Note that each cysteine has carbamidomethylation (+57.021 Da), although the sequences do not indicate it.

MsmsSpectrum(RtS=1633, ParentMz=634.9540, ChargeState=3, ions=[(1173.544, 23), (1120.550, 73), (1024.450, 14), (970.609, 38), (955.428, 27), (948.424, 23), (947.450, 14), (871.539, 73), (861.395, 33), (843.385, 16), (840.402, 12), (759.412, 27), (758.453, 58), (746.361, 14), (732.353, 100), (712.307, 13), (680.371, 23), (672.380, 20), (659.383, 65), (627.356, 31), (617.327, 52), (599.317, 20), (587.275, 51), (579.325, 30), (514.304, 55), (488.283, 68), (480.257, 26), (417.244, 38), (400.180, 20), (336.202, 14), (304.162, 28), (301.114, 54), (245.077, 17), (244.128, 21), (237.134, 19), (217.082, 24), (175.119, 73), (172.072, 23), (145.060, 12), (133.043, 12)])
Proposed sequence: SGVVHVTCDSEDEAIER, 99%
Mods: only the fixed ones
Calculated monoisotopic mass: 1901.8425 Da
Error: -1.2 ppm
Intensity explained: 53%
Bond coverage: 14 of 16
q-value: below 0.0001
Protein's organism: Frankia alni
Precursor neutral mass: 1901.840 Da
Peaks accounted for: imm. C(cam) 133.043 | b2 145.060 | y1 175.119 | internal-SE 217.082 | internal-VH 237.134 | b3 244.128 | internal-ED 245.077 | y2 304.162 | internal-VVH 336.202 | y3 417.244 | b5 480.257 | y4 488.283 | b6 579.325 | y5-H2O 599.317 | y5 617.327 | b7 680.371 | y12 2+ 712.307 | y6 732.353 | b8 840.402 | y7-H2O 843.385 | y7 861.395 | y8 948.424 | b9 955.428 | b10-H2O 1024.450
Probable co-eluting peptide: NGEVLVGEVAKR (2+, m/z 635.86): b2 172.072 | b3 301.114 | b4 400.180 | y6 659.383 | y7 758.453 | y8 871.539 | y9 970.609

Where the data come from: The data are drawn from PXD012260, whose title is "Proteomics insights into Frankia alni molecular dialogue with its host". The analysed material came from Frankia alni ACN14a. Recorded for this sample: strain: ACN14a. Proteolysis: trypsin. Mass spectrometer used: Q Exactive.